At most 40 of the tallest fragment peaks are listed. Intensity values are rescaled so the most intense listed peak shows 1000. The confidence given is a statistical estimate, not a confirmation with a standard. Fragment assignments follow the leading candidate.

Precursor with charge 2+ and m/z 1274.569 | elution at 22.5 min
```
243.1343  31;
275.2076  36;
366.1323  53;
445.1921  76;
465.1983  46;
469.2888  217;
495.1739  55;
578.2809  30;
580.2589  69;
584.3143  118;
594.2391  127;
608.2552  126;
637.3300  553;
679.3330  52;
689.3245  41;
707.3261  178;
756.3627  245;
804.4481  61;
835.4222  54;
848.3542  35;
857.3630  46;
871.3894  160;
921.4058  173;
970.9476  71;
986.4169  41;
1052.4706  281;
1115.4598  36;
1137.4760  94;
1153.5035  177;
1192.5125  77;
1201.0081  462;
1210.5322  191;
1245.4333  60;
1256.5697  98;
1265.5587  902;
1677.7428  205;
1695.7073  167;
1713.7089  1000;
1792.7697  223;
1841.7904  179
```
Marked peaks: 275.2076 y2 +KK, 469.2888 y4 +GH, 584.3143 y5 +D, 756.3627 y7 +GD, 871.3894 y8 +D, 986.4169 y9 +D, 1115.4598 y10 +E, 1713.7089 y16, 857.3630 y16++, 1841.7904 y17 +K, 921.4058 y17++, 970.9476 y18++ +V, 1052.4706 y19++ +Y, 1153.5035 y21++ +SD, 243.1343 b2 +IE, 445.1921 b4 +SD, 608.2552 b5 +Y, 707.3261 b6 +V, 835.4222 b7 +K, 1677.7428 b15, 1792.7697 b16 +D, 1137.4760 b21++, 1695.7073 y16-H2O, 848.3542 y16-H2O++, 1192.5125 b22-H2O++, 580.2589 a5, 679.3330 a6, 1265.5587 prec-H2O++, 366.1323 int SDY, 465.1983 int SDYV, 495.1739 int ESDY
Best hit: IESDYVKPSYGGHEDDGDDGHKK (prob. 99%)
PTMs: none
Matched intensity: 76%
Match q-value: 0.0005

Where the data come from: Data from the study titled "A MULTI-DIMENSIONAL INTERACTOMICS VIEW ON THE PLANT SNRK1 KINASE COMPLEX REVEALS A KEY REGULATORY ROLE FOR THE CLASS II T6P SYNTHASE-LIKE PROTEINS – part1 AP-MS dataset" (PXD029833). Sample source (organism): Arabidopsis thaliana. Protease for the digest: trypsin.